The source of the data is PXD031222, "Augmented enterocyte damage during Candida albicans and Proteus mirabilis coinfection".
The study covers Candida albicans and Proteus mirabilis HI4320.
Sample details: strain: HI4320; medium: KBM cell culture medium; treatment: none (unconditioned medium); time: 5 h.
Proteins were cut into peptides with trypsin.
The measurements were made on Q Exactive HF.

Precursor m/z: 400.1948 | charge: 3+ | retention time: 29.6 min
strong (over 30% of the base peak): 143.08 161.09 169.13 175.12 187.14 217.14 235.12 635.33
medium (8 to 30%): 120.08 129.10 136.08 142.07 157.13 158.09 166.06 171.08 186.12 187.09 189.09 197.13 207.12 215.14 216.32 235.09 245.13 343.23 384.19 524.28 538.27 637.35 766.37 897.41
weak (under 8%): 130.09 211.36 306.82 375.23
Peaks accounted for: 175.12 (y(1) +R); 538.27 (y(4) +HPE); 635.33 (y(5) +P); 766.37 (y(6) +M); 897.41 (y(7) +M); 189.09 (b(2) +ST); 158.09 (y(1)-NH3); 384.19 (y(3)-NH3); 171.08 (b(2)-H2O); 161.09 (a(2))
Ranked matches:
* STIMMPHPER 99%
Mods: none
Matched intensity: 36%
Bond coverage: 6 of 9
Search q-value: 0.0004
Organism: Proteus mirabilis
Measured neutral mass: 1197.563 Da
Stretches of unproven order: S1-T2, H7-E9